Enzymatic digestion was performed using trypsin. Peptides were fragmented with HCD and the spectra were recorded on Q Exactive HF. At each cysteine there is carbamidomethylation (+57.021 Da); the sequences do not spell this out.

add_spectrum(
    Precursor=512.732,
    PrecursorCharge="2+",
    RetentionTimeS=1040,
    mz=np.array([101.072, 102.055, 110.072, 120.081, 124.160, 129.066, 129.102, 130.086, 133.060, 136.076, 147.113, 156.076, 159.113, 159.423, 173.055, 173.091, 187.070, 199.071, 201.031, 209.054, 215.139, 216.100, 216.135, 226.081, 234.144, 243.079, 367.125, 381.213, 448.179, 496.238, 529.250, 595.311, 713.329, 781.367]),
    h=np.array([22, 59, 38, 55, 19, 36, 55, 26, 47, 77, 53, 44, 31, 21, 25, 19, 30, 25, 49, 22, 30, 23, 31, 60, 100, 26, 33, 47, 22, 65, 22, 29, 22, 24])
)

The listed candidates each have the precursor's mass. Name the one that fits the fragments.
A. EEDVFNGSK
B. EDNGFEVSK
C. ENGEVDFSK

ENGEVDFSK, labeled C.

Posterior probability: 99%
Matched peaks: 234.144 is y2 | 496.238 is y4 | 226.081 is b2-18 | 102.055 is a1 | 120.081 is immonium F | 129.102 is y1-18 | 147.113 is y1 | 381.213 is y3 | 216.135 is y2-18 | 187.070 is internal GE | 595.311 is y5 | 130.086 is y1-17 | 781.367 is y7 | 216.100 is a2